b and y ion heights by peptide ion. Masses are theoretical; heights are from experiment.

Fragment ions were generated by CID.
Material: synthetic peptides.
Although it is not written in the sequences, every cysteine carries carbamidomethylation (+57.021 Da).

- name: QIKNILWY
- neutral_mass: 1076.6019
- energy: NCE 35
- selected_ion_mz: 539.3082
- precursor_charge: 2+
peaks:
182.081;0.29 <y1>
242.150;0.03 <b2>
299.190;0.01 <b5²⁺>
355.732;0.04 <b6²⁺>
368.160;0.71 <y2>
370.245;0.01 <b3>
448.771;1.00 <b7²⁺>
481.245;0.10 <y3>
484.288;0.02 <b4>
597.372;0.06 <b5>
708.372;0.03 <y5>
710.456;0.68 <b6>
836.466;0.10 <y6>
896.535;0.28 <b7>
//

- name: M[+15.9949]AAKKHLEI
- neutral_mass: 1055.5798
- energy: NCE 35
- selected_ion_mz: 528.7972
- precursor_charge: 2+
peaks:
219.080;0.14 <b2>
261.145;0.04 <y2>
290.117;0.08 <b3>
374.229;0.04 <y3>
398.729;0.23 <b7²⁺>
418.212;0.03 <b4>
419.761;0.04 <y7²⁺>
455.279;0.04 <y8²⁺>
463.250;1.00 <b8²⁺>
511.287;0.32 <y4>
546.307;0.16 <b5>
639.382;0.12 <y5>
683.366;0.03 <b6>
767.477;0.12 <y6>
796.450;0.20 <b7>
838.515;0.10 <y7>
909.552;0.01 <y8>
//

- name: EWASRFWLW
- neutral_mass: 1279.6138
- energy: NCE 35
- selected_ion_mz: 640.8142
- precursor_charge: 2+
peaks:
205.097;0.69 <y1>
316.129;0.06 <b2>
318.181;0.85 <y2>
387.166;0.04 <b3>
482.227;0.04 <b7²⁺>
483.253;0.11 <y7²⁺>
504.261;0.22 <y3>
538.769;0.48 <b8²⁺>
576.293;0.04 <y8²⁺>
630.299;0.13 <b5>
651.329;0.11 <y4>
777.368;0.17 <b6>
807.430;0.09 <y5>
894.462;0.20 <y6>
963.447;0.50 <b7>
965.499;0.30 <y7>
1076.531;1.00 <b8>
//